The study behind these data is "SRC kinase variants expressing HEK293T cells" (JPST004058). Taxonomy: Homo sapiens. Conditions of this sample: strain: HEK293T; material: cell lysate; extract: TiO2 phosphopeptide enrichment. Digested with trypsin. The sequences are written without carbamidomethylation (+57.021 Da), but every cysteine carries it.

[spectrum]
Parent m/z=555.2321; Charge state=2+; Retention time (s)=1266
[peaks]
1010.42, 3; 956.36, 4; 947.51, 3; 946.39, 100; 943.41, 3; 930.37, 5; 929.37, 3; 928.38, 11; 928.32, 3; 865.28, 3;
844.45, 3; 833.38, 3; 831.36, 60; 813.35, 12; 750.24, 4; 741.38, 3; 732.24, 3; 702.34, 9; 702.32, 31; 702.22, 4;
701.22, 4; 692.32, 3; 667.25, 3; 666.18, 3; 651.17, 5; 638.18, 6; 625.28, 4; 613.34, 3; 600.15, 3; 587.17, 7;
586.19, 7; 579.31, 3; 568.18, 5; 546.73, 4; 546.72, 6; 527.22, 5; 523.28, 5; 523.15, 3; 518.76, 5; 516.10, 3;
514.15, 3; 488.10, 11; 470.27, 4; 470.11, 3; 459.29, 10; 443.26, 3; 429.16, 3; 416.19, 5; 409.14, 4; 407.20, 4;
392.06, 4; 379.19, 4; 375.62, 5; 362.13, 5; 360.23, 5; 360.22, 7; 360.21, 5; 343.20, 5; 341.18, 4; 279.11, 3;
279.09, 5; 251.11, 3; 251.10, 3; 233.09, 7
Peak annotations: a2+ at 251.10; b2+ at 279.09; y3-NH3+ at 343.20; y3+ at 360.22; y6++ at 416.19; y4+ at 459.29; internal DEY(ph) at 488.10; prec-NH3++ at 546.72; internal EY(ph)VN at 586.19; internal DEY(ph)V at 587.17; b4+ at 651.17; y5+ at 702.32; b5-H2O+ at 732.24; b5+ at 750.24; y6-H2O+ at 813.35; y6+ at 831.36; y7-H2O+ at 928.38; y7-NH3+ at 929.37; y7+ at 946.39
Top candidate: YDEY(ph)VNVK, probability 99%
Mods: phosphorylation on Y4
Elemental formula: C47H69N10O19P
Theoretical neutral mass: 1108.4478 Da
Mass error: +1.7 ppm
Bond coverage: 5 of 7
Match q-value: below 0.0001
Source protein: Programmed cell death 6-interacting protein (PDCD6IP, Q8WUM4)
Measured neutral mass: 1108.450 Da
Order not fixed by the main ion series: N6-K8